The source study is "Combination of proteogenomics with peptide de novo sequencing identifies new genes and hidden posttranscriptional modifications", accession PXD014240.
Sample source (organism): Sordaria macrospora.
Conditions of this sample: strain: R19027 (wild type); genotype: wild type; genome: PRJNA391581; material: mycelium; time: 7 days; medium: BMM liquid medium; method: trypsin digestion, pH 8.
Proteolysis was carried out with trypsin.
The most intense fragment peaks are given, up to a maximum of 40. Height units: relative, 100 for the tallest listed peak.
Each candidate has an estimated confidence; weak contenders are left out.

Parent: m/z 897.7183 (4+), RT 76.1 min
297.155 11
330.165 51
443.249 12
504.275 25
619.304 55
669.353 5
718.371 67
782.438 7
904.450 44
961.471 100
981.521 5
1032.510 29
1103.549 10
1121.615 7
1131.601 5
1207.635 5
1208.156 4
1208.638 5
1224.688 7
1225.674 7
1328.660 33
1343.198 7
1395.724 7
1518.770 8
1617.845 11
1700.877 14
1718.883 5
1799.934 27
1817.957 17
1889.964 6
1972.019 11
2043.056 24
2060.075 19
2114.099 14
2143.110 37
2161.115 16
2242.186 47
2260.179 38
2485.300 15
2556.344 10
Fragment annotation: 504.275 = y4 | 619.304 = y5 | 718.371 = y6 | 904.450 = y7 | 961.471 = y8 | 1032.510 = y9 | 1103.549 = y10 | 1328.660 = y13 | 330.165 = b3 | 443.249 = b4 | 669.353 = b6 | 1224.688 = b12 | 1889.964 = b18 | 2060.075 = b20 | 2161.115 = b21 | 2260.179 = b22 | 1207.635 = b24²⁺ | 2485.300 = b25 | 2556.344 = b26 | 2043.056 = b20-NH3 | 2143.110 = b21-H2O | 2242.186 = b22-H2O | 297.155 = int PGAA
ID: SLEIPEGTVGKIPMNSVHAVTVPGAAAGWVDTVER - highly likely
Theoretical neutral mass: 3586.8454 Da | Intensity explained: 80% | Bond coverage: 16 of 34 | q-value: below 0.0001 | Taxon: Sordaria macrospora